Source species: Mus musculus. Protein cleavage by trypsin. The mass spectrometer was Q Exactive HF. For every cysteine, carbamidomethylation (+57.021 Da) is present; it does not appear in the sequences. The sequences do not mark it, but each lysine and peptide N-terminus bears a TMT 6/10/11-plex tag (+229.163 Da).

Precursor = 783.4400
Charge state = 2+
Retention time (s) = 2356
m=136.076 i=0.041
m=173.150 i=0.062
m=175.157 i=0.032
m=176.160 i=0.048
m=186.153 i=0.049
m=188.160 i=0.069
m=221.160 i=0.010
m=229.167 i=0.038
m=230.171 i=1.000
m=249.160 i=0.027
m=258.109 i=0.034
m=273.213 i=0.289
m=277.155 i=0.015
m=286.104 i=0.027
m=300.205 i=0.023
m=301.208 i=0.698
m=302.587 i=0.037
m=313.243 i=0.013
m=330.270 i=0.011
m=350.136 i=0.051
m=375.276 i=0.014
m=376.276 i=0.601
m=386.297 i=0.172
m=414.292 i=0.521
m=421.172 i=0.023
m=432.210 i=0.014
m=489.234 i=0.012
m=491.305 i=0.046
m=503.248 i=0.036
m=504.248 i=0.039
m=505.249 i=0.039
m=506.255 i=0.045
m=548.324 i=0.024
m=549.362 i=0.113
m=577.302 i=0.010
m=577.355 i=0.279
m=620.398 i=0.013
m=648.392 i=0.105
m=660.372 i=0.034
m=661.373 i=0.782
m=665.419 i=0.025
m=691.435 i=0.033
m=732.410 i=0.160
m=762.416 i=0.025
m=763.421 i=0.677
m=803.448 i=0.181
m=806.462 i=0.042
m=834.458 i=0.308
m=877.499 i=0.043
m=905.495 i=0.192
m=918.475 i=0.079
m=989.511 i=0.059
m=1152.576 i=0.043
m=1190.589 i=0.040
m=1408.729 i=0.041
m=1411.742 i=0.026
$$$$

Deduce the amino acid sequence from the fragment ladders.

A precursor at m/z 783.4400 with charge 2+ means a neutral mass of 1564.865 Da.

From the C-terminus, the y series, with water plus one proton (19.018) as its origin:
y1 376.276: +357.258 = K(+229.16)
y2 491.305: +115.029 = D
y3 548.324: +57.019 = G
y4 661.373: +113.049 = P(+15.99)
y5 732.410: +71.037 = A
y6 803.448: +71.038 = A
y7 918.475: +115.027 = D
y8 989.511: +71.036 = A
y9 1152.576: +163.065 = Y
From the final y ion to the full peptide (MH+): 413.30 = a mass that would fit A + L/I, after taking off the terminal +229.16

b fragments, read from the N-terminus, starting with one proton (1.007):
b1 301.208: +300.201 = A with the terminal +229.16
b2 414.292: +113.084 = L/I
b3 577.355: +163.063 = Y
b4 648.392: +71.037 = A
b5 763.421: +115.029 = D
b6 834.458: +71.037 = A
b7 905.495: +71.037 = A
b 1190.589: +285.094 = a gap (residues unknown)
End of the b ladder to MH+ - H2O: 357.27 = K(+229.16)

This spectrum was matched to ALYADAAP[+15.9949]GDK, which has a computed mass of 1564.850 Da. The steps do not tell L from I, so the letters chosen there are not shown by the ladders.

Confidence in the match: 90%
Matched peaks:
ion	m/z
imm. Y	136.076
cleaved tag	230.171
int LY-CO	249.160
int ADA	258.109
a1	273.213
int LY	277.155
int P[+15.9949]GD	286.104
b1	301.208
int YAD	350.136
y1	376.276
a2	386.297
b2	414.292
int YADA	421.172
y2	491.305
y3	548.324
a3	549.362
b3	577.355
a4	620.398
b4	648.392
y4	661.373
y5	732.410
b5	763.421
y6	803.448
a6	806.462
b6	834.458
a7	877.499
b7	905.495
y7	918.475
y8	989.511
y9	1152.576
b10	1190.589